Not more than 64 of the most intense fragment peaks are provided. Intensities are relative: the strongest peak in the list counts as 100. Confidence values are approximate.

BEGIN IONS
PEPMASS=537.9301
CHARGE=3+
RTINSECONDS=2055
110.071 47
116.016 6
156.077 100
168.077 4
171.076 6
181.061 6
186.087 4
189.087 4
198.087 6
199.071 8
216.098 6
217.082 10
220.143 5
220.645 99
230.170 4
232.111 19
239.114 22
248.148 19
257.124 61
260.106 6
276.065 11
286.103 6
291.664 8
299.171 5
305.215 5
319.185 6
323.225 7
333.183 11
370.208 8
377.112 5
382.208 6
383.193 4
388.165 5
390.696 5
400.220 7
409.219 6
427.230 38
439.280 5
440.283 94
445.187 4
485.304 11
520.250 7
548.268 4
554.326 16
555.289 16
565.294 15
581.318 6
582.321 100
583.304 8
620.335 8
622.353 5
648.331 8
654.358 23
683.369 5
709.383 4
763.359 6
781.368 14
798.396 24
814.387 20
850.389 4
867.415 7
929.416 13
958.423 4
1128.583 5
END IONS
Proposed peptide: (tmtpro)-YNTDC(cam)VQGLTH, almost certain, 99%
Modifications: a TMTpro tag on the N-terminus and carbamidomethylation on C5; Monoisotopic mass: 1610.7683 Da; From protein: Sodium/potassium-transporting ATPase subunit alpha-3 (Atp1a3, P06687); Organism: Rattus norvegicus; Peptide ends: one end was not made by the enzyme
Assignments:
  156.077 y1
  257.124 y2
  370.208 y3
  427.230 y4
  555.289 y5
  654.358 y6
  814.387 y7
  929.416 y8
  582.321 b2
  683.369 b3
  798.396 b4
  958.423 b5
  239.114 y2-H2O
  409.219 y4-H2O
  565.294 b2-NH3
  781.368 b4-NH3
  440.283 a1
  554.326 a2
  186.087 internal QG
  189.087 internal TD-CO
  198.087 internal NT-H2O
  199.071 internal TD-H2O
  216.098 internal NT
  217.082 internal TD
  232.111 internal C(cam)V-CO
  260.106 internal C(cam)V
  276.065 internal DC(cam)
  299.171 internal QGL
  377.112 internal TDC(cam)
  388.165 internal C(cam)VQ
  400.220 internal QGLT
  445.187 internal C(cam)VQG
  110.071 immonium H
  305.215 cleaved tag

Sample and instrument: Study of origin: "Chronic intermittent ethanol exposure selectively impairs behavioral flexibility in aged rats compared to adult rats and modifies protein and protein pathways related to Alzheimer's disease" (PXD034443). The sample was taken from Rattus norvegicus. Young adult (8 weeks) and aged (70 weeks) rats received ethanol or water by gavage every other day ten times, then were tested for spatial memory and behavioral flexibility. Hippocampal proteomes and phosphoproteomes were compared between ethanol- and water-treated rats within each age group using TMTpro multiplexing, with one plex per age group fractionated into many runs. The sample: material: hippocampus; time: young adult (8 weeks old at start); tmt mix: ethanol gavage and water gavage rats; fraction: 20. Digestion protease: trypsin. Acquisition instrument: Q Exactive HF.